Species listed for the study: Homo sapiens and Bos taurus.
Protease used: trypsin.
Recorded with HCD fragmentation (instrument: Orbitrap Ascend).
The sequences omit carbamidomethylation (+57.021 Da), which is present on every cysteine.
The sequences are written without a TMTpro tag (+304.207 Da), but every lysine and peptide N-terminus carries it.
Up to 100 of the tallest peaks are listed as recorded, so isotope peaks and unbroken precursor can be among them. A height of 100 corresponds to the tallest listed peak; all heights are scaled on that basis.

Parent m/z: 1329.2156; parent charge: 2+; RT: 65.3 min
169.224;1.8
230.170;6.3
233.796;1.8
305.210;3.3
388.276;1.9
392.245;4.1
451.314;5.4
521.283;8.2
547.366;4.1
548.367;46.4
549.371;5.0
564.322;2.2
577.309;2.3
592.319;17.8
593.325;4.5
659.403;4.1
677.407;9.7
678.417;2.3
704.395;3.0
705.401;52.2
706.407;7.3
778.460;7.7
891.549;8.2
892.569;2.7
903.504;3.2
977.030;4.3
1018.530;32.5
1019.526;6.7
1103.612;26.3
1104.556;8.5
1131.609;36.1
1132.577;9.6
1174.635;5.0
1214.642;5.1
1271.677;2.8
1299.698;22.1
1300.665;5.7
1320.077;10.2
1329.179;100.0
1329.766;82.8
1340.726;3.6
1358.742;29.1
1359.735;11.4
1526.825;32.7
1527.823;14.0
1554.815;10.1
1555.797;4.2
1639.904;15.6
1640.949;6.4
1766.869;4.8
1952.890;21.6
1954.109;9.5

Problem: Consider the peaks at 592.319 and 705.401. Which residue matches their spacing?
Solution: They sit 113.082 apart, and that matches leucine or isoleucine (L/I) (residue mass 113.084).

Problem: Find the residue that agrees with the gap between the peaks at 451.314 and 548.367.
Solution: Observed 97.053, residue mass 97.053, matched to proline (P).

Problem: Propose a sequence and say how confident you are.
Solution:
1. SEALPTDLPAPSAPDLTEPK | 0.99

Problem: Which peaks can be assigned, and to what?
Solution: 451.314 -> y1 | 548.367 -> y2 | 677.407 -> y3 | 778.460 -> y4 | 891.549 -> y5 | 1103.612 -> y7 | 1358.742 -> y10 | 1526.825 -> y12 | 1639.904 -> y13 | 977.030 -> y16²⁺ | 392.245 -> b1 | 521.283 -> b2 | 592.319 -> b3 | 705.401 -> b4 | 903.504 -> b6 | 1018.530 -> b7 | 1131.609 -> b8 | 1299.698 -> b10 | 1554.815 -> b13 | 659.403 -> y3-H2O | 1340.726 -> y10-H2O | 564.322 -> a3 | 305.210 -> tag ion | 549.371 -> y2 iso1 | 593.325 -> b3 iso1 | 706.407 -> b4 iso1 | 1019.526 -> b7 iso1 | 1359.735 -> y10 iso1 | 1527.823 -> y12 iso1

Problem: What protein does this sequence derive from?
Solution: Glucosidase 2 subunit beta (PRKCSH, P14314, Homo sapiens), residues 282 to 301.

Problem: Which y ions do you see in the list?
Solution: y1, y2, y3, y4, y5, y7, y10, y12, y13 and y16.